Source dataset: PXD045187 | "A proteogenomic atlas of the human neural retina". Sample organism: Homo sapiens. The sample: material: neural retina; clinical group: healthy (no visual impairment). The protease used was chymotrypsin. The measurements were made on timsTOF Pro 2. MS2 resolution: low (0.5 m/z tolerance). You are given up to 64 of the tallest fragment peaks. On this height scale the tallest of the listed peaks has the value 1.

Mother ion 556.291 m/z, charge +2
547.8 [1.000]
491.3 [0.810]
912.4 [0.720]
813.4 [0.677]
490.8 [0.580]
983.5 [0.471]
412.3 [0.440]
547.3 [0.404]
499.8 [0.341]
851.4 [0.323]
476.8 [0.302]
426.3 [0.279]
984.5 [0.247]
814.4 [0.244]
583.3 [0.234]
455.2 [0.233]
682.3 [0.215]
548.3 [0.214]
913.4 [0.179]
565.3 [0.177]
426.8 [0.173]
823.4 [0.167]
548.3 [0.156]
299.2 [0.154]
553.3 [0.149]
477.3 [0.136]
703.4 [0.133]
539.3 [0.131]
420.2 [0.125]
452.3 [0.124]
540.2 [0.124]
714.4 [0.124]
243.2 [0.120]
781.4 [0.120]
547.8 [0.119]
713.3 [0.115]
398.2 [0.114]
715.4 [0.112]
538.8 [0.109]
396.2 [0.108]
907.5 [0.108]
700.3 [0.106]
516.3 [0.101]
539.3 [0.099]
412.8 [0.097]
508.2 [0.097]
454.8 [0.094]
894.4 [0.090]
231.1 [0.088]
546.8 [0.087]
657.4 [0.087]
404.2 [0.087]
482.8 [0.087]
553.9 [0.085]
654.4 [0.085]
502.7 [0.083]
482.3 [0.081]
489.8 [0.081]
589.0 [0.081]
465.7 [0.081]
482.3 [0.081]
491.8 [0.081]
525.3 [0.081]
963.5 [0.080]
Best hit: KAVTEQGHEL (prob. 99%)
PTMs: none
Elemental formula: C47H78N14O17
Calculated mass: 1110.5669 Da
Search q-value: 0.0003
Protein: 14-3-3 protein beta/alpha (YWHAB, P31946)
Position in protein: 29-38
Taxon: Homo sapiens
Observed mass: 1110.567 Da
Identified fragments: 398.2 [y3]; 455.2 [y4]; 583.3 [y5]; 813.4 [y7]; 912.4 [y8]; 983.5 [y9]; 299.2 [b3]; 657.4 [b6]; 714.4 [b7]; 851.4 [b8]; 490.8 [b9²⁺]; 243.2 [y2-H2O]; 565.3 [y5-H2O]; 894.4 [y8-H2O]; 963.5 [b9-NH3]; 547.3 [parent-H2O²⁺]; 814.4 [y7 isotope]; 913.4 [y8 isotope]; 984.5 [y9 isotope]